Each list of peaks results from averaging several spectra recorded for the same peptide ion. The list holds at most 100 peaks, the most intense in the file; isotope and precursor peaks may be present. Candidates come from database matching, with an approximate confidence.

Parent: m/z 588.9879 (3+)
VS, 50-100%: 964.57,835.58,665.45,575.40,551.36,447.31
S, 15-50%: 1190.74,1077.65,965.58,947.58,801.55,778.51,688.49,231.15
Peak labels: {"447.31": "y4", "575.40": "y5", "688.49": "y6", "801.55": "y7", "665.45": "b6", "778.51": "b7", "835.58": "b8", "964.57": "b9", "1077.65": "b10", "1190.74": "b11", "231.15": "y2-H2O", "947.58": "b9-NH3", "965.58": "b9 13C"}
Candidates, best first:
1. NSLHVNLGELLKPTET, 99%
Elemental formula: C77H129N21O26
Share of listed intensity explained: 92%
Order not shown by the fragments: N1-N6, P13-T16

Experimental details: The sample comes from Zea mays. The fragments were produced by HCD. Fragment tolerance: 0.5 m/z.